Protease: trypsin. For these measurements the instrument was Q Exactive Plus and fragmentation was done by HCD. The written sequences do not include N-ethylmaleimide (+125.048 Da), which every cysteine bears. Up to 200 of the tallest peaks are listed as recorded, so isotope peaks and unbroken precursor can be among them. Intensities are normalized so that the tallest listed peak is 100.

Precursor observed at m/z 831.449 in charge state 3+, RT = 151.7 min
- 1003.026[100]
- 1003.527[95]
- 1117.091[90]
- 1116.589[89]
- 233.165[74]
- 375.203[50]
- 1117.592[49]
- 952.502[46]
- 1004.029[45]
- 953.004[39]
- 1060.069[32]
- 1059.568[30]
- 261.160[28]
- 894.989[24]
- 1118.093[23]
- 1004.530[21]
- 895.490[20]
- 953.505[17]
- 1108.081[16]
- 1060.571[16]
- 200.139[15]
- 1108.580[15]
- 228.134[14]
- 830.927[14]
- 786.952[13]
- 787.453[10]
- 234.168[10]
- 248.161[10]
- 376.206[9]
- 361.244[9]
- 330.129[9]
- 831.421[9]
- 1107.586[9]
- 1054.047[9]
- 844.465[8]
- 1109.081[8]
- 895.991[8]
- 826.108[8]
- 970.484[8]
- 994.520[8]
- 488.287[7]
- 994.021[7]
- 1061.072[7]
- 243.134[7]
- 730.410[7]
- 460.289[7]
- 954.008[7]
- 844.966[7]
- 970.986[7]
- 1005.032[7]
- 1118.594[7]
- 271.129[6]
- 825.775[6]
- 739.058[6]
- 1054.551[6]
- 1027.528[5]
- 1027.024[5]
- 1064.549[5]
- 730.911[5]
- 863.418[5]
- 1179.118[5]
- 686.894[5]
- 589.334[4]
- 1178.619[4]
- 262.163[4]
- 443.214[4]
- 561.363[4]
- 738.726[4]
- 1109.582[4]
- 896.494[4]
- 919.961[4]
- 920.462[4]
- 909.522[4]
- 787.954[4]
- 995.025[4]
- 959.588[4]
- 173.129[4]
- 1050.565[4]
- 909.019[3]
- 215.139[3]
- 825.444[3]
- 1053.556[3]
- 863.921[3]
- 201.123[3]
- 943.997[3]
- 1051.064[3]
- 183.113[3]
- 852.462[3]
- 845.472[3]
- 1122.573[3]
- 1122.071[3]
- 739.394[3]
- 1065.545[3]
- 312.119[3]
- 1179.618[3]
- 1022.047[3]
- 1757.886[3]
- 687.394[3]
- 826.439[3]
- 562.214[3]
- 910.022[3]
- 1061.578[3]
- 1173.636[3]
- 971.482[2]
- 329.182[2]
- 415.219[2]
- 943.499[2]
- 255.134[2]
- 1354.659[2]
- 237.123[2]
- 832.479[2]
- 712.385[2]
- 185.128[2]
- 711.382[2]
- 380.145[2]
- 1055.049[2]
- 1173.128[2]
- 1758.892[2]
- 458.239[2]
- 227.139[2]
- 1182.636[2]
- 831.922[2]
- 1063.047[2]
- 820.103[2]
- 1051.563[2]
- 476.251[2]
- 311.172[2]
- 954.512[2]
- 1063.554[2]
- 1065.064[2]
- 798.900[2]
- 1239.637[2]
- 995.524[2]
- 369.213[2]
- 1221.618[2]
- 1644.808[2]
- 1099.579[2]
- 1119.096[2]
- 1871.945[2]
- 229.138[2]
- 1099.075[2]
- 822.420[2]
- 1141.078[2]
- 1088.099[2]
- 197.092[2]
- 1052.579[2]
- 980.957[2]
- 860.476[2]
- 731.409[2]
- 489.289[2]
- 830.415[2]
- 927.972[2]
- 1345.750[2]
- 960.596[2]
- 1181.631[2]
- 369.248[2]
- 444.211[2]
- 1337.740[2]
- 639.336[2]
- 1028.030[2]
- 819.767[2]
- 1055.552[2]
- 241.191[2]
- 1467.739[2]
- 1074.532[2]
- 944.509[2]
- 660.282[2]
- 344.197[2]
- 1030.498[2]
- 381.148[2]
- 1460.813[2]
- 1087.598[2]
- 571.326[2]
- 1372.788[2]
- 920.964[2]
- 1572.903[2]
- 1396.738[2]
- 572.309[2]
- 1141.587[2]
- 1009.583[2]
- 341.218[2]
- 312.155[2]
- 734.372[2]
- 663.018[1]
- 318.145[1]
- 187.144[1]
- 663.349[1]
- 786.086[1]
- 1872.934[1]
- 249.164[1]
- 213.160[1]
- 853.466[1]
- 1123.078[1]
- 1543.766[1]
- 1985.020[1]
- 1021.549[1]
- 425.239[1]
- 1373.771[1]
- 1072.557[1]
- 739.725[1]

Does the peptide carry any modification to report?
No, none.

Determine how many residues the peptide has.
22 residues.

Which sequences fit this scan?
FINLTDTDLSGLQDRLETVLTK
Confidence: 0.99

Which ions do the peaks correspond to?
- y2 +TK, 248.161
- y3 +L, 361.244
- y5 +TV, 561.363
- y8 +RLE, 959.588
- y12, 1372.788
- y12++, 686.894
- y13++ +S, 730.410
- y14 +L, 1572.903
- y14++, 786.952
- y15++ +D, 844.465
- y16++ +T, 894.989
- y17++ +D, 952.502
- y18++ +T, 1003.026
- y19++ +L, 1059.568
- y20++ +N, 1116.589
- y21++ +I, 1173.128
- b2 +FI, 261.160
- b3 +N, 375.203
- b4 +L, 488.287
- b5 +T, 589.334
- y17-H2O++, 943.499
- y17-NH3++, 943.997
- y18-H2O++, 994.021
- y19-H2O++, 1050.565
- y20-H2O++, 1107.586
- y20-NH3++, 1108.081
- b5-H2O, 571.326
- b5-NH3, 572.309
- a2, 233.165
- a4, 460.289
- precursor-H2O+++, 825.444
- precursor-NH3+++, 825.775
- internal LS-CO, 173.129
- internal LS-H2O, 183.113
- internal LT-CO, 187.144
- internal IN-CO, 200.139
- internal LS, 201.123
- internal VL, 213.160
- internal LT, 215.139
- internal IN, 228.134
- internal LE, 243.134
- internal NLT-H2O, 311.172
- internal NLT, 329.182
- internal INL, 341.218
- internal NLTD, 444.211
- internal IN 13C, 229.138
- a2 13C, 234.168
- y2 13C, 249.164
- b2 13C, 262.163
- b3 13C, 376.206
- b4 13C, 489.289
- y12++ 13C, 687.394
- y13++ 13C, 730.911
- y13++ 13C2, 731.409
- y14++ 13C, 787.453
- y14++ 13C2, 787.954
- precursor-NH3+++ 13C, 826.108
- precursor-NH3+++ 13C2, 826.439
- y15++ 13C, 844.966
- y15++ 13C2, 845.472
- y16++ 13C, 895.490
- y16++ 13C2, 895.991
- y16++ 13C3, 896.494
- y17++ 13C, 953.004
- y17++ 13C2, 953.505
- y17++ 13C3, 954.008
- y8 13C, 960.596
- y18-H2O++ 13C, 994.520
- y18-H2O++ 13C2, 995.025
- y18-H2O++ 13C3, 995.524
- y18++ 13C, 1003.527
- y18++ 13C2, 1004.029
- y18++ 13C3, 1004.530
- y19-H2O++ 13C, 1051.064
- y19-H2O++ 13C2, 1051.563
- y19++ 13C, 1060.069
- y19++ 13C2, 1060.571
- y19++ 13C3, 1061.072
- y20-NH3++ 13C, 1108.580
- y20-NH3++ 13C2, 1109.081
- y20-NH3++ 13C3, 1109.582
- y20++ 13C, 1117.091
- y20++ 13C2, 1117.592
- y20++ 13C3, 1118.093
- y21++ 13C, 1173.636